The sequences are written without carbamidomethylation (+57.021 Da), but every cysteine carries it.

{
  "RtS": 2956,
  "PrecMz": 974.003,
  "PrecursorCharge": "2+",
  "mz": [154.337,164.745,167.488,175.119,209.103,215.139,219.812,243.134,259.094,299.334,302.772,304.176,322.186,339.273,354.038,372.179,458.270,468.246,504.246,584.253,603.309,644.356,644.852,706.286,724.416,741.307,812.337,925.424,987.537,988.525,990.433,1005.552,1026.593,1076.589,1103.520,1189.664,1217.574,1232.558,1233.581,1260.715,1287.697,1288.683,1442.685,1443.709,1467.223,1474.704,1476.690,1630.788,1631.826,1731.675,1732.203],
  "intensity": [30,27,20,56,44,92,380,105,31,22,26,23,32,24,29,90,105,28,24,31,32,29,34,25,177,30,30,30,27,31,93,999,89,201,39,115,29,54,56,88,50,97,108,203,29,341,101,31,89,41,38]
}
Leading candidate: ITNDNEALAPPSPPQNLR - 0.90
Calculated mass: 1945.9858 Da | Matched intensity: 41% | Bonds covered: 7 of 17 | Protein's organism: Drosophila melanogaster | Observed mass: 1945.991 Da
Peaks accounted for:
* 175.119 = y1
* 724.416 = y6
* 1005.552 = y9
* 1076.589 = y10
* 1189.664 = y11
* 1260.715 = y12
* 215.139 = b2
* 987.537 = y9-H2O
* 988.525 = y9-NH3
* 741.307 = b7-NH3
* 925.424 = b9-NH3

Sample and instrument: The biological source of the sample is Drosophila melanogaster. Recorded for this sample: material: flight muscle. The protease here was trypsin. Spectra were recorded on Q Exactive HF using HCD fragmentation.